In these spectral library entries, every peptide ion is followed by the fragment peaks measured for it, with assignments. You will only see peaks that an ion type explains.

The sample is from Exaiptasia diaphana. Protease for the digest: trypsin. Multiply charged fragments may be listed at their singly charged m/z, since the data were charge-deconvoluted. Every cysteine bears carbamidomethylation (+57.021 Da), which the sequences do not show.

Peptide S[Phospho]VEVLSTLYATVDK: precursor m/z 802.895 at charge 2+
129.103 26 y1-H2O+
136.076 24 imm. Y
147.113 12 y1+
169.098 43 b2-H3PO4+
189.087 5 ST internal
201.124 14 LS internal
229.118 6 VE internal
244.130 8 y2-H2O+
262.140 6 y2+
267.075 13 b2+
298.140 100 b3-H3PO4+
396.118 34 b3+
397.208 38 b4-H3PO4+
462.256 10 y4+
510.293 6 b5-H3PO4+
533.293 9 y5+
696.355 11 y6+
809.442 6 y7+
910.488 18 y8+
997.522 37 y9+
1110.604 43 y10+
Estimated confidence: very strong